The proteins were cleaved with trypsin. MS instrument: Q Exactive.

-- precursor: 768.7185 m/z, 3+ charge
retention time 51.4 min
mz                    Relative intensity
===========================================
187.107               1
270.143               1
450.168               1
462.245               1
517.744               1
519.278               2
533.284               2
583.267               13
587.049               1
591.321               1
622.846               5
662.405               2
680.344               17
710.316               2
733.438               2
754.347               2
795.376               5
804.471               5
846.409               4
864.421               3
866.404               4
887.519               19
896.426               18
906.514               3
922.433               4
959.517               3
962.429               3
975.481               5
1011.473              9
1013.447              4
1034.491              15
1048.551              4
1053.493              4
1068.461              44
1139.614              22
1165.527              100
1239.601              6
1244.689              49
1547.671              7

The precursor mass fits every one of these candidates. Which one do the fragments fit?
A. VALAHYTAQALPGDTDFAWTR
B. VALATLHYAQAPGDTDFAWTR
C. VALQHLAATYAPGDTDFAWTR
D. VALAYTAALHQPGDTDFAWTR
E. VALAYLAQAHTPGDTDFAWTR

(C)
Matches (b and y ions) = 9 for A, 9 for B, 12 for C, 9 for D and 9 for E.

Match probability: 0.99
Fragment ions:
* 462.245 = y3 +WTR
* 533.284 = y4 +A
* 680.344 = y5 +F
* 795.376 = y6 +D
* 896.426 = y7 +T
* 1068.461 = y9 +GD
* 1165.527 = y10 +P
* 583.267 = y10^2+
* 662.405 = b6
* 733.438 = b7 +A
* 804.471 = b8 +A
* 1139.614 = b11 +TYA
* 887.519 = b9-H2O